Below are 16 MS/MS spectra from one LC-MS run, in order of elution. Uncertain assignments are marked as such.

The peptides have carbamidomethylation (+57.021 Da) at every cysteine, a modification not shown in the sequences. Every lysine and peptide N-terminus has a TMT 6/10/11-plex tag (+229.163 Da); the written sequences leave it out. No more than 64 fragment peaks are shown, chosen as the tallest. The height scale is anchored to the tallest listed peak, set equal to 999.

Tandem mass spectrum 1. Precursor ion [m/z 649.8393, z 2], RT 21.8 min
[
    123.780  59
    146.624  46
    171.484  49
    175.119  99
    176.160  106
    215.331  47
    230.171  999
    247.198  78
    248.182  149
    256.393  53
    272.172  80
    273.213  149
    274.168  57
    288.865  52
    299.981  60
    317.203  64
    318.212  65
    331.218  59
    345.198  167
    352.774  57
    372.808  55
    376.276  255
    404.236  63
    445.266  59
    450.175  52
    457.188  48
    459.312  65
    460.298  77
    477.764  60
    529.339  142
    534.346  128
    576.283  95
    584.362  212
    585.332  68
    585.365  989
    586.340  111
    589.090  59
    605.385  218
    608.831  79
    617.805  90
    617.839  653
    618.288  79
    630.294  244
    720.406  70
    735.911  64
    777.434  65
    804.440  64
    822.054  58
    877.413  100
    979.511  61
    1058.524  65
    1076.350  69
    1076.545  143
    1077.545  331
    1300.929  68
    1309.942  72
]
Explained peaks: 230.171 is cleaved tag, 317.203 is a1+, 345.198 is b1+, 376.276 is y1+, 404.236 is a2+, 459.312 is y2-H2O+, 460.298 is y2-NH3+, 534.346 is y3+, 605.385 is y4+, 617.839 is parent-CH4SO++, 630.294 is b4-CH4SO+, 720.406 is y5+
Suggested sequence: DSM(+15.99)DAGTK (strong)
Modified residues: oxidation on M3
Theoretical neutral mass: 1297.6590 Da
Precursor error: +3.9 ppm
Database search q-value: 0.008

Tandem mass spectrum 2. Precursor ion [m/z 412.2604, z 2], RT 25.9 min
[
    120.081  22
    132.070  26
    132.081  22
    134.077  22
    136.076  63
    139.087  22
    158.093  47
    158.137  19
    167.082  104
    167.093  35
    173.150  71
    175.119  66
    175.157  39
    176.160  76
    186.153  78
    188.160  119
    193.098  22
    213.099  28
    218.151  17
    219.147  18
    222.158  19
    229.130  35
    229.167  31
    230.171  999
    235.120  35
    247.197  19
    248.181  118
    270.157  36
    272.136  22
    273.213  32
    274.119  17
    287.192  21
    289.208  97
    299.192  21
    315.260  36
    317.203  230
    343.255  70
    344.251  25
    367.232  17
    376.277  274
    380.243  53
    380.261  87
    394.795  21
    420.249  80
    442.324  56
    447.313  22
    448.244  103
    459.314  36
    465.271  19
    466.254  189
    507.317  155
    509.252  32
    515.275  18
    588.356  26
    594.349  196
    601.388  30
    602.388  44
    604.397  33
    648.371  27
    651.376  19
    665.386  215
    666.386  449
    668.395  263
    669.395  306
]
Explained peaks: nothing assigned
Suggested sequence: not identified

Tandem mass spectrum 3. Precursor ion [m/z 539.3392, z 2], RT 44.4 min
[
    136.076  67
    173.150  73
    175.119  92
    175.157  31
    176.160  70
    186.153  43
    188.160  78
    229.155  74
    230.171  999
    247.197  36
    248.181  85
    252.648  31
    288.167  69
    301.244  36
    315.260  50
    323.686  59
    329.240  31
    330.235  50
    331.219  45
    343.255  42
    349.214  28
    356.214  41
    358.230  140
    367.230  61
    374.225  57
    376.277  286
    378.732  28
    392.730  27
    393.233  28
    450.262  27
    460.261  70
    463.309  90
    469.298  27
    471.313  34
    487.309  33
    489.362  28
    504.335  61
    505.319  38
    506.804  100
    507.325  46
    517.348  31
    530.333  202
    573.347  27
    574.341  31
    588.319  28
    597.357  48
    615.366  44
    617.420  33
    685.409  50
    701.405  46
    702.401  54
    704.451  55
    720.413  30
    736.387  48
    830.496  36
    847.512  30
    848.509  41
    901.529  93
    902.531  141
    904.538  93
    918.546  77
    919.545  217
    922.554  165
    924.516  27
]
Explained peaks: nothing assigned
Suggested sequence: no reliable match

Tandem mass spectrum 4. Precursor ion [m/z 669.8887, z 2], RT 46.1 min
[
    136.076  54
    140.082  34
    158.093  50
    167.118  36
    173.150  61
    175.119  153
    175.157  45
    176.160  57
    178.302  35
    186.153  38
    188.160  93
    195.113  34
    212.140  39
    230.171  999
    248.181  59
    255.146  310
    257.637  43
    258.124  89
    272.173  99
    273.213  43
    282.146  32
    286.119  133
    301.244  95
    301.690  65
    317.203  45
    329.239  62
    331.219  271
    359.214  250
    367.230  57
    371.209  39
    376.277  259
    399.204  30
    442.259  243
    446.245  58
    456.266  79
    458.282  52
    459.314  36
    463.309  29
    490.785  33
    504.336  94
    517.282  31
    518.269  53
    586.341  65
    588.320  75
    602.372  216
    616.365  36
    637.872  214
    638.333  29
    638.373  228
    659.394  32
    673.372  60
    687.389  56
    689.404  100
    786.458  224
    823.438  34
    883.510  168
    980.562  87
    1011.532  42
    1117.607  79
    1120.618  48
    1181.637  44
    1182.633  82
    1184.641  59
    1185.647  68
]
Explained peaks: 230.171 is cleaved tag, 282.146 is internal PPS, 331.219 is a1+, 359.214 is b1+, 376.277 is y1+, 442.259 is y6++, 456.266 is b2+, 490.785 is y7++, 602.372 is y3+, 689.404 is y4+, 786.458 is y5+, 883.510 is y6+, 980.562 is y7+
Suggested sequence: EPPPSPEK (strong)
Modified residues: only the fixed ones
Theoretical neutral mass: 1337.7597 Da
Precursor error: +2.4 ppm
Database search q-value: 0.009

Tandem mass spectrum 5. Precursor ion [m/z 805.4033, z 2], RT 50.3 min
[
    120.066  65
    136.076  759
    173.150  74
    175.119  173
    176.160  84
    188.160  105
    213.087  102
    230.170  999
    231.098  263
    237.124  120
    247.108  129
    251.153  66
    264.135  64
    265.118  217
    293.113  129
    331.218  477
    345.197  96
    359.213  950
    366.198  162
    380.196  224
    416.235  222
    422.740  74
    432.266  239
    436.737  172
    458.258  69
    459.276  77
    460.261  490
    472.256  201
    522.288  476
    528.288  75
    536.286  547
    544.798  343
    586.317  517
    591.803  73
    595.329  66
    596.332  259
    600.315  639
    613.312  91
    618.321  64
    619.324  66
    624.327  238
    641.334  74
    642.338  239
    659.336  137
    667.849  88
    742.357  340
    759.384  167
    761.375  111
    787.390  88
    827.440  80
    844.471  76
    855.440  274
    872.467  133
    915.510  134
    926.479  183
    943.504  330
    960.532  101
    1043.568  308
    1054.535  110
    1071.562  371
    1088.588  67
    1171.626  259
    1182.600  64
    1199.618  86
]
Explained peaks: nothing assigned
Suggested sequence: no reliable match

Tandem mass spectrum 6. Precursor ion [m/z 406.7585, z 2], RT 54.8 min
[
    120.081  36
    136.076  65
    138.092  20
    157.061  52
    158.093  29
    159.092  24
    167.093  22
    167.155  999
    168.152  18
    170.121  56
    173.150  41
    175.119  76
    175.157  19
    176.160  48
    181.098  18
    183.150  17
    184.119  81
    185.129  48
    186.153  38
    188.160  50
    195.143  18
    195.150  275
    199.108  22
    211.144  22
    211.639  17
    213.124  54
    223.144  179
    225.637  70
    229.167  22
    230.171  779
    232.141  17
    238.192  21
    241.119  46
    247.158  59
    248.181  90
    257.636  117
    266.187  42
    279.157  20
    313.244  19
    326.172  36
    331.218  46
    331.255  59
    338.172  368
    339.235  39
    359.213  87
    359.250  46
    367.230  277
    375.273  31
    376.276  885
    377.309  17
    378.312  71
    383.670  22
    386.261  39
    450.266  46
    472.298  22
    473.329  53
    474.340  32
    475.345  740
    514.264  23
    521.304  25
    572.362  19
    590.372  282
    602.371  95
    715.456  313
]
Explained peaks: nothing assigned
Suggested sequence: no peptide assigned

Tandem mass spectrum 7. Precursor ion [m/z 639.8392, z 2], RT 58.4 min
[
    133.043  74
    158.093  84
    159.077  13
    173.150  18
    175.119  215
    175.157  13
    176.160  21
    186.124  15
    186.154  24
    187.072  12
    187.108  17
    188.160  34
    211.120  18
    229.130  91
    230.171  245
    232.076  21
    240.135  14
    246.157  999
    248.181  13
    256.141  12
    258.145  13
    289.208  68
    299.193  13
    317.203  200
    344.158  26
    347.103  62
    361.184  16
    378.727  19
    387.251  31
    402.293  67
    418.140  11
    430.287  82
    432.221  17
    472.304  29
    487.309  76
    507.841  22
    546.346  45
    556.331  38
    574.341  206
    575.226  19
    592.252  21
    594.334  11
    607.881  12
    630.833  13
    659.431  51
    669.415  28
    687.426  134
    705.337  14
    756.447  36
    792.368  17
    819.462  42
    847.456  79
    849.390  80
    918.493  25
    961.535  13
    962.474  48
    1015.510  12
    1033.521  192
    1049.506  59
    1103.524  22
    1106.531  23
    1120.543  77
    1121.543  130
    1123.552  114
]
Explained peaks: nothing assigned
Suggested sequence: no confident match

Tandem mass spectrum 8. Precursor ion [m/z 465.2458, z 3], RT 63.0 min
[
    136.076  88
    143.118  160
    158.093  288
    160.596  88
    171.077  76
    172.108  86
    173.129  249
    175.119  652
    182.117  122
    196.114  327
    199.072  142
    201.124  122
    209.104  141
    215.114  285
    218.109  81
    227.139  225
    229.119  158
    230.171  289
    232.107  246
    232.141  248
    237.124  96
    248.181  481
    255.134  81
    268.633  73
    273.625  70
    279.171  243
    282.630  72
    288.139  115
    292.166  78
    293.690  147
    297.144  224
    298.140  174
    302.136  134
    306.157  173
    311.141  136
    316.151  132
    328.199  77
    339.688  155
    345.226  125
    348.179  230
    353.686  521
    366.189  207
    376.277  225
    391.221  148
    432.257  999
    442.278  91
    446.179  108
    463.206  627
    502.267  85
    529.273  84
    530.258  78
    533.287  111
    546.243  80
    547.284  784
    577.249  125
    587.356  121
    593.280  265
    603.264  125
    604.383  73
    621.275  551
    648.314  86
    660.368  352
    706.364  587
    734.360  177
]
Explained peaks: nothing assigned
Suggested sequence: not identified

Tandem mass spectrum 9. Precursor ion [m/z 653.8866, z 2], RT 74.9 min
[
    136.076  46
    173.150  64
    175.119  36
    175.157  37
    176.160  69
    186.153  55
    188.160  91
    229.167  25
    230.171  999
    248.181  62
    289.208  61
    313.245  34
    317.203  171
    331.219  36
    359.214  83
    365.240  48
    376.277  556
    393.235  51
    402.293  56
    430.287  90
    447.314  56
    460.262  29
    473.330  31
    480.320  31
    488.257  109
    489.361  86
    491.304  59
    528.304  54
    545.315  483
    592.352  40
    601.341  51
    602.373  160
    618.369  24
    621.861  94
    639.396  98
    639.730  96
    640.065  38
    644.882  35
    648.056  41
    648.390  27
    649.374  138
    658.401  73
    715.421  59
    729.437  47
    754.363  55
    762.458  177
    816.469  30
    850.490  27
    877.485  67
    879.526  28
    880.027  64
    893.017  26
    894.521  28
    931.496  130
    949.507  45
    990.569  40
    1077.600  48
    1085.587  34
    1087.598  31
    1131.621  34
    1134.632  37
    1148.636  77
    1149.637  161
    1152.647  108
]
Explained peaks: 230.171 is cleaved tag, 289.208 is a1+, 317.203 is b1+, 376.277 is y1+, 402.293 is a2+, 430.287 is b2+, 491.304 is y2+, 592.352 is y3+, 644.882 is parent-H2O++, 715.421 is b5+, 816.469 is b6+, 877.485 is y6+, 931.496 is b7+, 990.569 is y7+
Suggested sequence: SLPTSTDK (weak)

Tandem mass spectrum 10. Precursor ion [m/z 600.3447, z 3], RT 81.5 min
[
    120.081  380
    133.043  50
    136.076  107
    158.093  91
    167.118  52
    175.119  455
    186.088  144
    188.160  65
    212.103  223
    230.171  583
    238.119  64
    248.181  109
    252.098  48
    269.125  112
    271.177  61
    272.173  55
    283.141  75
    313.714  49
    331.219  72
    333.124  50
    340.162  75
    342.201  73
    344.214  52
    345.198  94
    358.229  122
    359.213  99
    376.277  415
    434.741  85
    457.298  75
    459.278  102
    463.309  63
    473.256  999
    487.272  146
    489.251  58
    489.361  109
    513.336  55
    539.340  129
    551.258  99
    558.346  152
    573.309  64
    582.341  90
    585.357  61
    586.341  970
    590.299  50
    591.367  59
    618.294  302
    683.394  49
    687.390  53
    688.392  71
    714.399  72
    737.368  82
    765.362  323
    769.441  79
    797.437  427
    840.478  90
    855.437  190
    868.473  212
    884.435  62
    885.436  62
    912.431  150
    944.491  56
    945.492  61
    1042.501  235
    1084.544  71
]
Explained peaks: nothing assigned
Suggested sequence: not identified
Several fragments fit a peptide of similar m/z: DSGEFFIR [z=2] - 175.119 is y1+, 489.251 is b3+, 582.341 is y4+, 618.294 is b4+, 765.362 is b5+, 855.437 is y7+, 912.431 is b6+

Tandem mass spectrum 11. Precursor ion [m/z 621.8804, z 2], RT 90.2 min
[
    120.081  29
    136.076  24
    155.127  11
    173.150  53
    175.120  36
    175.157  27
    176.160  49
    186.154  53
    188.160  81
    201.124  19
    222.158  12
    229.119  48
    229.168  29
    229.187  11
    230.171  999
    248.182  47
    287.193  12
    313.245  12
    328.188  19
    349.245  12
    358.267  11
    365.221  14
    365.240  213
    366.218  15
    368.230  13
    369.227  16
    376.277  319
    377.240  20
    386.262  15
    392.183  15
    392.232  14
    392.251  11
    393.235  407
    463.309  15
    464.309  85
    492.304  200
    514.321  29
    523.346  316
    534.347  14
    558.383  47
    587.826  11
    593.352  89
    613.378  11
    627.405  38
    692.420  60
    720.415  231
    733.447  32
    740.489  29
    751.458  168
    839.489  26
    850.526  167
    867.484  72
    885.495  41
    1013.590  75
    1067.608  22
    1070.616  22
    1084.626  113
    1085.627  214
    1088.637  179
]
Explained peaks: nothing assigned
Suggested sequence: no confident match

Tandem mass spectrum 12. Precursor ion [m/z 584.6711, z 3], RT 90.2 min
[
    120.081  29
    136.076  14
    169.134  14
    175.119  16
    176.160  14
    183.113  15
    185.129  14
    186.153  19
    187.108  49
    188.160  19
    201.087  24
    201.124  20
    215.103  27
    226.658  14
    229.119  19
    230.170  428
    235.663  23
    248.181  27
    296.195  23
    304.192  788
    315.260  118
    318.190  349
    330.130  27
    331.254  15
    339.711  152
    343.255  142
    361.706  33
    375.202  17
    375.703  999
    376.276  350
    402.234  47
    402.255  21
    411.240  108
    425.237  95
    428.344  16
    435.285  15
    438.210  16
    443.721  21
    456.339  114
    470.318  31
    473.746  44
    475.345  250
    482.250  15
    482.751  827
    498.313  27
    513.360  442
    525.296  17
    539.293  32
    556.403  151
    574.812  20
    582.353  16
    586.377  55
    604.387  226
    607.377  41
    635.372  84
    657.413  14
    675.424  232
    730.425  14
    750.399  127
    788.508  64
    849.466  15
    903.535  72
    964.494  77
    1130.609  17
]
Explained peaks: nothing assigned
Suggested sequence: unidentified

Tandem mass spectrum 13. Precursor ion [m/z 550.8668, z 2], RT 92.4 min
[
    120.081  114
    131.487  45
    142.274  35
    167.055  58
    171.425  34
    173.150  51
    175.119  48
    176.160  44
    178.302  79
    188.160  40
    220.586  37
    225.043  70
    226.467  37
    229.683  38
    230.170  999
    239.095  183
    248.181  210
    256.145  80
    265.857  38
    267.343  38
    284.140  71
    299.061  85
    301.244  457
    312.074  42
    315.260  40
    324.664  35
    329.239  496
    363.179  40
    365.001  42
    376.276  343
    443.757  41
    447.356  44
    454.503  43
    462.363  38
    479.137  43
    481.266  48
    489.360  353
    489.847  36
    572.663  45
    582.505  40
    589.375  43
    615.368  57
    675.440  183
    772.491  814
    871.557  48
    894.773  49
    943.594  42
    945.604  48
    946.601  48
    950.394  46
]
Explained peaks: nothing assigned
Suggested sequence: unidentified

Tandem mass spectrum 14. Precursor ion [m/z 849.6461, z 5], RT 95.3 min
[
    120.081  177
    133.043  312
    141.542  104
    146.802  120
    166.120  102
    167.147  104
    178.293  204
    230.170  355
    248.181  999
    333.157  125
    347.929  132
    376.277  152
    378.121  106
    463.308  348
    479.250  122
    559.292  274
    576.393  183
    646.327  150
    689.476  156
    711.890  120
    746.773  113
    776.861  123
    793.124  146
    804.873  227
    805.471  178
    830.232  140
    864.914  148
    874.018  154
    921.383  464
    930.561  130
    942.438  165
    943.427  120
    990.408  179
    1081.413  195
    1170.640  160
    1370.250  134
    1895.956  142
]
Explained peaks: nothing assigned
Suggested sequence: not identified

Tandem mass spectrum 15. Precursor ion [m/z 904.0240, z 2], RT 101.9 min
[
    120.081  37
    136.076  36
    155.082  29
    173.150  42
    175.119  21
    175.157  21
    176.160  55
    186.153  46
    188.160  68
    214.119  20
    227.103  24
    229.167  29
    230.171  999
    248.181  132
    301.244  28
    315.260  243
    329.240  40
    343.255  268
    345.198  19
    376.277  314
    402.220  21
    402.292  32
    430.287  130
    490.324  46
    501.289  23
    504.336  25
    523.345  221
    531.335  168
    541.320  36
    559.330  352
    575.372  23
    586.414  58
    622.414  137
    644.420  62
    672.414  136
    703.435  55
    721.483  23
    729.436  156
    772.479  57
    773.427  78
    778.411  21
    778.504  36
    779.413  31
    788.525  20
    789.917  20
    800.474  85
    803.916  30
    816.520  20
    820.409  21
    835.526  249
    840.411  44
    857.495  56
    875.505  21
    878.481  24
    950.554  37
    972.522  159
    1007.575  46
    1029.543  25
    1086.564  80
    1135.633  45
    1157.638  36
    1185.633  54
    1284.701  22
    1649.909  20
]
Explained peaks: nothing assigned
Suggested sequence: no peptide assigned

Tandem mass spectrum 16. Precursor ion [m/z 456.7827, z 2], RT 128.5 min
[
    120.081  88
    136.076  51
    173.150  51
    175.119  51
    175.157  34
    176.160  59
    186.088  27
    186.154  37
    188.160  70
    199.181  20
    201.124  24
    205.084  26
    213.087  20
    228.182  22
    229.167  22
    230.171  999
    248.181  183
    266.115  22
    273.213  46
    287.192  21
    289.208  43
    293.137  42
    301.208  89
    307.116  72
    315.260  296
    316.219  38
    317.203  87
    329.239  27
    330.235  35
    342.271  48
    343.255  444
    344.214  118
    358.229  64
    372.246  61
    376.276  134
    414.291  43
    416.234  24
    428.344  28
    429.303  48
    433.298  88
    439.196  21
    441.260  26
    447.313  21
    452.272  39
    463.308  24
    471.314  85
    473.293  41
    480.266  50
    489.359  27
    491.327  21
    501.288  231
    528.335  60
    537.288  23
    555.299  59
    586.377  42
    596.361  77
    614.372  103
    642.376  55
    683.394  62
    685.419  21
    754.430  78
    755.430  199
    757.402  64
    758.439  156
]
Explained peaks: nothing assigned
Suggested sequence: no peptide assigned

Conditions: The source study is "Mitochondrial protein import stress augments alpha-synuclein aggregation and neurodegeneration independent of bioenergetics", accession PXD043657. The sample was obtained from Mus musculus. The sample: material: spinal cord, Triton X-100 insoluble fraction; extract: 0.5% Triton X-100 insoluble fraction. The enzyme used for digestion was trypsin. Spectra were acquired on Orbitrap Fusion Lumos.